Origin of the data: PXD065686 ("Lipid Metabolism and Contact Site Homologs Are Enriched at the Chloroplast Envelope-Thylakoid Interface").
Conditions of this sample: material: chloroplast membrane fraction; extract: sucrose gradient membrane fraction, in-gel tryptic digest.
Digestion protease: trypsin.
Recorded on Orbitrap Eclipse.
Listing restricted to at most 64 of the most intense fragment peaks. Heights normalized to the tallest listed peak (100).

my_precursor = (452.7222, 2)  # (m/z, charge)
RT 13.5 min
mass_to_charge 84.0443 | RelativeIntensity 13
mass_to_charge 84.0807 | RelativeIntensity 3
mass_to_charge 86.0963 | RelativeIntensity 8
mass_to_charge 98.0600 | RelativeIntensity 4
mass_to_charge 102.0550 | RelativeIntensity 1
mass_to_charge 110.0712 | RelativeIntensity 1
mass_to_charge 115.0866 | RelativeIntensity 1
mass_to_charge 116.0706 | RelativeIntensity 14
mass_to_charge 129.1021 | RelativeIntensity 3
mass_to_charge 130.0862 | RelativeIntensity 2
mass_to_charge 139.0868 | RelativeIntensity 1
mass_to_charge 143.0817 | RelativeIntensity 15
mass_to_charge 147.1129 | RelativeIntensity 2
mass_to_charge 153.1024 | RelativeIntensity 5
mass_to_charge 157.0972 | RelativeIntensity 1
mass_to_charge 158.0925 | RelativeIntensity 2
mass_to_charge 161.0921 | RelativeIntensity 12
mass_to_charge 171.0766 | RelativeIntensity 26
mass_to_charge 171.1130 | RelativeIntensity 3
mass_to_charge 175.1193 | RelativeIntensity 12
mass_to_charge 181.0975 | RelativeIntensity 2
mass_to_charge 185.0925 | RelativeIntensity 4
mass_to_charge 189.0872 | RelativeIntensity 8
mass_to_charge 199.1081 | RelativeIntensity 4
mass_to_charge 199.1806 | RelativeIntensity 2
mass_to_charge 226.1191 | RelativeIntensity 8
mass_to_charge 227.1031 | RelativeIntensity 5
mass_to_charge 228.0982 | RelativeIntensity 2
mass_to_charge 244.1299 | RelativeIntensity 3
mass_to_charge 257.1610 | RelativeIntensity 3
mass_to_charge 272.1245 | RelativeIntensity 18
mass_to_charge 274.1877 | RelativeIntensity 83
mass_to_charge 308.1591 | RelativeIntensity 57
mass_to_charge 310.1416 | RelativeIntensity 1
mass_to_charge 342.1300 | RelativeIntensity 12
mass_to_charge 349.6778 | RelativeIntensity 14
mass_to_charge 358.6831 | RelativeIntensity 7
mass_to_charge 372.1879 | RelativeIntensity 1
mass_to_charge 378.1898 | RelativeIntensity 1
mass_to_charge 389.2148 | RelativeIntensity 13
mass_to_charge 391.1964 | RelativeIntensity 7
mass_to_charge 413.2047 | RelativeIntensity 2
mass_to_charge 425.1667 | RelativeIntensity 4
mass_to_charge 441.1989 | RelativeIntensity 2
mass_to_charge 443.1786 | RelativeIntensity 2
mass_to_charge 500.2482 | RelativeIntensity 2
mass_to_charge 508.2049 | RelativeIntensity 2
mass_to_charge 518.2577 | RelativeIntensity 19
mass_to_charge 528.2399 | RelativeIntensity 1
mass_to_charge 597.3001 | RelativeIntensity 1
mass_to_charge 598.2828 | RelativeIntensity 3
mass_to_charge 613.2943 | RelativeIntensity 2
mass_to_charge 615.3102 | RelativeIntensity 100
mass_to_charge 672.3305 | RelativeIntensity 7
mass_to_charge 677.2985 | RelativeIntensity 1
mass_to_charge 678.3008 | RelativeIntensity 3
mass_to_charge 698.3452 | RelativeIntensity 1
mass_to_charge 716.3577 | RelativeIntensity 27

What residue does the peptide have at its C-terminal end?
R (arginine).

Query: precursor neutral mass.
903.430 Da, found by subtracting 1.00728 from the m/z and multiplying the difference by 2.

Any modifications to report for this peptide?
No, there is none to report.

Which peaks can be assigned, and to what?
175.1193 = y1, 274.1877 = y2, 389.2148 = y3, 518.2577 = y4, 615.3102 = y5, 308.1591 = y5++, 716.3577 = y6, 358.6831 = y6++, 189.0872 = b2, 158.0925 = y1-NH3, 257.1610 = y2-NH3, 372.1879 = y3-NH3, 500.2482 = y4-H2O, 597.3001 = y5-H2O, 598.2828 = y5-NH3, 698.3452 = y6-H2O, 349.6778 = y6-H2O++, 171.0766 = b2-H2O, 272.1245 = b3-H2O, 161.0921 = a2, 171.1130 = int(TP-CO), 181.0975 = int(TP-H2O), 199.1081 = int(TP), 227.1031 = int(PE), 342.1300 = int(PED), 441.1989 = int(PEDV), 443.1786 = int(TPED), 84.0443 = Imm-E-H2O, 102.0550 = Imm-E

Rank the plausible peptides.
STTPEDVR, high, 99%

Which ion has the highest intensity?
The m/z 615.3102 peak is y5, meaning the last 5 residues (PEDVR), charge 1+.

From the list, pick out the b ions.
b2.

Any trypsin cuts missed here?
Zero missed sites.

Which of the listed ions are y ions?
y1, y2, y3, y4, y5 and y6.